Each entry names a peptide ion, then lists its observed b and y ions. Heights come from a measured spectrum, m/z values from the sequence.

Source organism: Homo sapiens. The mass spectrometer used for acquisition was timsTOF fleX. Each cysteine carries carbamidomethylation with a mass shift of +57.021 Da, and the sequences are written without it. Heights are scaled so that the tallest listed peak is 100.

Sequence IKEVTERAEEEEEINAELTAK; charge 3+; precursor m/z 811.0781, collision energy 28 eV
1) 286.176  33 b5^2
2) 430.248  44 y8^2
3) 432.282  32 y4
4) 528.788  100 b9^2
5) 632.361  26 y6
6) 746.404  14 y7
7) 786.873  46 b13^2
8) 843.415  34 b14^2
9) 859.488  13 y8
10) 900.437  33 b15^2
11) 935.955  37 b16^2
12) 988.531  22 y9
13) 1031.003  19 y18^2
14) 1057.018  33 b18^2
15) 1095.524  43 y19^2

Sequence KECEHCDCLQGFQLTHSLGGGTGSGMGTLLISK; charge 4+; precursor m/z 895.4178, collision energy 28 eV
1) 234.145  89 y2
2) 347.229  88 y3
3) 431.757  100 y8^2
4) 460.313  74 y4
5) 532.294  61 y11^2
6) 611.329  89 y13^2
7) 639.840  84 y14^2
8) 674.445  67 y6
9) 680.758  76 b10^2
10) 731.466  57 y7
11) 768.409  79 y17^2
12) 782.802  77 b12^2
13) 862.507  44 y8
14) 919.528  94 y9
15) 1006.560  10 y10
16) 1063.582  49 y11
17) 1110.078  42 y23^2
18) 1150.996  93 b19^2
19) 1310.665  69 y26^2

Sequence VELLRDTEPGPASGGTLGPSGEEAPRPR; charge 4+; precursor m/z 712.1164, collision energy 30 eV
1) 527.282  89 b9^2
2) 576.791  52 y11^2
3) 633.333  72 y12^2
4) 683.857  65 y13^2
5) 712.368  33 y14^2
6) 740.879  58 y15^2
7) 784.395  100 y16^2
8) 827.462  48 b7
9) 868.440  59 y18^2
10) 956.505  66 b8

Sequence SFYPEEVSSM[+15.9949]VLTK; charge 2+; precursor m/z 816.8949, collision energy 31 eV
1) 235.108  73 b2
2) 398.171  100 b3
3) 460.313  68 y4
4) 495.224  63 b4
5) 624.266  80 b5
6) 694.380  55 y6
7) 753.309  8 b6
8) 781.412  43 y7
9) 852.377  17 b7
10) 880.481  73 y8
11) 939.409  70 b8
12) 1009.523  36 y9
13) 1138.566  70 y10
14) 1235.619  56 y11
15) 1385.629  45 b12

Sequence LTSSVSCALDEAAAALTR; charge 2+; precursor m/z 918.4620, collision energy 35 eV
1) 389.251  40 y3
2) 460.288  37 y4
3) 488.271  33 b5
4) 531.325  39 y5
5) 575.304  34 b6
6) 602.362  44 y6
7) 673.399  25 y7
8) 735.334  29 b7
9) 802.442  32 y8
10) 806.371  28 b8
11) 917.469  32 y9
12) 919.455  100 b9
13) 1030.553  27 y10
14) 1034.482  13 b10
15) 1101.590  37 y11
16) 1305.599  13 b13
17) 1348.653  23 y13
18) 1376.636  24 b14
19) 1447.673  37 b15

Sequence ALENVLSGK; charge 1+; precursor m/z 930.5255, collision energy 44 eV
1) 503.319  8 y5
2) 527.282  100 b5
3) 640.366  38 b6
4) 746.404  50 y7
5) 784.420  40 b8